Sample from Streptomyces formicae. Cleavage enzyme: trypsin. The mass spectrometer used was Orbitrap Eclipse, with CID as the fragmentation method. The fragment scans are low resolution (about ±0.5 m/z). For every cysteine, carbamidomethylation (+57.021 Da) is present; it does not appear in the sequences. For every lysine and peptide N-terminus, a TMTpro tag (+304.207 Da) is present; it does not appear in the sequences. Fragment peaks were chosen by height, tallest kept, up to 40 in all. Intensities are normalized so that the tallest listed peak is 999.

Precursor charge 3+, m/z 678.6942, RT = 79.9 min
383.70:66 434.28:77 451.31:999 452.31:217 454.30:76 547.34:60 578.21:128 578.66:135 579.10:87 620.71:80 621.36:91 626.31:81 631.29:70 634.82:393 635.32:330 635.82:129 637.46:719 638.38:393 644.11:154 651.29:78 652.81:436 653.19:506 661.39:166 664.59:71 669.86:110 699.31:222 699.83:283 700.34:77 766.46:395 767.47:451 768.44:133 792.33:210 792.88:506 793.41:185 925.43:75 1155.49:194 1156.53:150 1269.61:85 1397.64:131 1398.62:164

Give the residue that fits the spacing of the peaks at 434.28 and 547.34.
They sit 113.06 apart, and that matches leucine or isoleucine (L/I) (residue mass 113.08).

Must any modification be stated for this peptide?
No, there is none to report.

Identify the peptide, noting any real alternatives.
ELGYSADDIEWK
Reliability: very strong

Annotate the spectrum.
383.70 -> y3²⁺, 434.28 -> b1, 451.31 -> y1, 452.31 -> y1 M+1, 454.30 -> b6-H2O²⁺, 547.34 -> b2, 578.66 -> b8²⁺, 634.82 -> b9²⁺ or y8²⁺, 637.46 -> y2, 638.38 -> y2 M+1, 699.83 -> b10²⁺, 766.46 -> y3, 767.47 -> b4, 768.44 -> b4 M+1, 792.88 -> b11²⁺, 925.43 -> b6, 1155.49 -> b8, 1156.53 -> b8 M+1, 1397.64 -> b10